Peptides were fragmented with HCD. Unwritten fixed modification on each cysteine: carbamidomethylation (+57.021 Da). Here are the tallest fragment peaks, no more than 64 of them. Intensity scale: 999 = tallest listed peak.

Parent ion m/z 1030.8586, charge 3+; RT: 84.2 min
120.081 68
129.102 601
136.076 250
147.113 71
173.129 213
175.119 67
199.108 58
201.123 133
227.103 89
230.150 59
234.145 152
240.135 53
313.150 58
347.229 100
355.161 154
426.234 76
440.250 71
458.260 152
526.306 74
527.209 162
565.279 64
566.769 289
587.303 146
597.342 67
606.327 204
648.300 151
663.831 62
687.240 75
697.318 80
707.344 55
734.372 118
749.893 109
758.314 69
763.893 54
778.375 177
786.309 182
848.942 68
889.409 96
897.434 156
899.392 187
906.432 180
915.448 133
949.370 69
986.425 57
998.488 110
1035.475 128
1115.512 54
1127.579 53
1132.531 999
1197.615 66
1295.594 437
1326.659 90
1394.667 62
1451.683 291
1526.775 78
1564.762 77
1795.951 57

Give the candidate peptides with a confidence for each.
{"SLKEEFYTKAESLIGVYPEQGDCVISK": 0.99}

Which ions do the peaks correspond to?
1132.531 y10, 129.102 y1-H2O, 1295.594 y11, 1451.683 y13, 566.769 y10++, 136.076 immonium Y, 173.129 a2, 606.327 y5, 906.432 y8, 778.375 y7, 527.209 int(PEQGD), 897.434 b7, 355.161 int(PEQ), 458.260 b4, 234.145 y2, 648.300 y11++, 587.303 b5, 201.123 b2, 1035.475 y9, 734.372 b6, 998.488 b8, 347.229 y3, 889.409 y8-NH3, 1326.659 b11, 227.103 int(PE), 1526.775 b13, 1564.762 y14, 687.240 int(PEQGDC), 440.250 b4-H2O, 147.113 y1, 120.081 immonium F, 848.942 b15++, 1197.615 b10, 1394.667 y12, 663.831 b11++, 230.150 int(TK), 199.108 int(PE-CO), 1795.951 b16, 707.344 b12++, 763.893 b13++, 1115.512 y10-NH3

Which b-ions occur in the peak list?
b2, b4, b5, b6, b7, b8, b10, b11, b12, b13, b15 and b16.

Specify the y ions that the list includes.
y1, y2, y3, y5, y7, y8, y9, y10, y11, y12, y13 and y14.

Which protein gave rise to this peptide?
Structural maintenance of chromosomes protein 1A (SMC1A, Q14683), residues 1188 to 1214.